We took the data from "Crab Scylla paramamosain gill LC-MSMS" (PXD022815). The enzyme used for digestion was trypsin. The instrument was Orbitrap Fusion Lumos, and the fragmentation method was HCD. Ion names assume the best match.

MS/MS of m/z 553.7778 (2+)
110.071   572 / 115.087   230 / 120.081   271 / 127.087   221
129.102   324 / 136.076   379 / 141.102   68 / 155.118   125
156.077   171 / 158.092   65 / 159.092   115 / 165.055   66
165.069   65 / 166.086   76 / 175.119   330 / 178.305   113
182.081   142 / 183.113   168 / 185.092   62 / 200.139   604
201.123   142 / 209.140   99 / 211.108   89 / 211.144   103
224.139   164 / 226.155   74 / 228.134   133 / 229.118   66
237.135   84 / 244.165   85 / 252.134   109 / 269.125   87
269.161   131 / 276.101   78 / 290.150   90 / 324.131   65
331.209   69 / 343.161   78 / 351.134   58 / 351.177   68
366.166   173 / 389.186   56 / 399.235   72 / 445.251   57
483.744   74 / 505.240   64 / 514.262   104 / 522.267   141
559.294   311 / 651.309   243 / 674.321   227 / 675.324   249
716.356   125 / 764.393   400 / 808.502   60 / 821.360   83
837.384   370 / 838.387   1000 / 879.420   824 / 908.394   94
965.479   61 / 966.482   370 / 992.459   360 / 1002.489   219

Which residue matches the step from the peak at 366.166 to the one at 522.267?
The gap comes to 156.101. The residue that fits is arginine (R), residue mass 156.101.

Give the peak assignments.
182.081 is y1 +Y, 366.166 is y3 +PS, 522.267 is y4 +R, 651.309 is y5 +E, 764.393 is y6 +I, 879.420 is y7 +D, 228.134 is b2 +NL, 343.161 is b3 +D, 505.240 is y4-NH3, 211.108 is b2-NH3, 200.139 is a2, 399.235 is internal IER, 514.262 is internal DIER, 136.076 is Imm-Y

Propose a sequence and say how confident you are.
NLDIERPSY
Probability correct: 99%
Alternative assignments: none in contention

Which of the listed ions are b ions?
b2 and b3.

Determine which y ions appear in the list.
y1, y3, y4, y5, y6 and y7.